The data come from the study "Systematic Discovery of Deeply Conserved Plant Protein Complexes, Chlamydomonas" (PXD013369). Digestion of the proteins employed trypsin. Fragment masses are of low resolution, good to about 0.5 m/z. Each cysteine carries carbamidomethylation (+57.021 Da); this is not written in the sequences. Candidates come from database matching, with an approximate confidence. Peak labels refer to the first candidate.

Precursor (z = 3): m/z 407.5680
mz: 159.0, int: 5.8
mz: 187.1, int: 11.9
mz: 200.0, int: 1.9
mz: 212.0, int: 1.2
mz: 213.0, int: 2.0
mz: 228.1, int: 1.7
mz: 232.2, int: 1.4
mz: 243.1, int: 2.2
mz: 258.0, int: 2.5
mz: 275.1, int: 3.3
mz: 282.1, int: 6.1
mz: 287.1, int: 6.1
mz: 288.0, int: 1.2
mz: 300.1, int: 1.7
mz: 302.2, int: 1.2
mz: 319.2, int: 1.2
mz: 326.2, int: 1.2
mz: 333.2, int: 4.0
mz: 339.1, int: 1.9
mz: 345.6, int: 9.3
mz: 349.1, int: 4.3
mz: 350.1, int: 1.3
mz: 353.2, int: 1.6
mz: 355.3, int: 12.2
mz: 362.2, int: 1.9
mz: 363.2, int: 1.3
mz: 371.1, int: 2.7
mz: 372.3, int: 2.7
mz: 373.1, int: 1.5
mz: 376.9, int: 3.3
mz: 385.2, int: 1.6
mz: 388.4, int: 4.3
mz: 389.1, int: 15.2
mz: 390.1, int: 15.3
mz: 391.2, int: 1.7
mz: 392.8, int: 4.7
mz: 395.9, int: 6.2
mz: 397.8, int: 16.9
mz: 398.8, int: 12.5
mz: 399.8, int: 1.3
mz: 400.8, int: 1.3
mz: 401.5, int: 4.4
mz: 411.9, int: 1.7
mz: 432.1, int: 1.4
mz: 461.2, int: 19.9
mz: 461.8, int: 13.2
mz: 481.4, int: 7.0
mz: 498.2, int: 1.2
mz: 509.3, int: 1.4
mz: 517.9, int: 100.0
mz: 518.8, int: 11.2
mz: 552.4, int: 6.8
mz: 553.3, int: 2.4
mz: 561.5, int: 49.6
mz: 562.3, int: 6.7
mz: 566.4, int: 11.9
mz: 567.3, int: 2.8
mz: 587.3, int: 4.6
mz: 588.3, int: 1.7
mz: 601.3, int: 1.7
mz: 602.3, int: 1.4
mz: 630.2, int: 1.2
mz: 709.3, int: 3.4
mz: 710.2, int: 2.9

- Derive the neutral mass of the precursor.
  By the relation M = (m/z − 1.00728) × 3, M is 1219.682 Da.

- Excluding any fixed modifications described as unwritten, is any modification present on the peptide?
  No, nothing to report.

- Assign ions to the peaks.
  709.3: y5 | 355.3: y5++ | 461.2: y7++ | 517.9: y8++ | 345.6: y8+++ | 561.5: y9++ | 187.1: b2 | 282.1: b3-H2O

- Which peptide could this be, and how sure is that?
  VSLVLPNWHR
Estimated probability: 99%

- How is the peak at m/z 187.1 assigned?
  You are looking at b2 at m/z 187.1, which corresponds to the first 2 residues (VS), charge 1+.

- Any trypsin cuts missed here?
  None.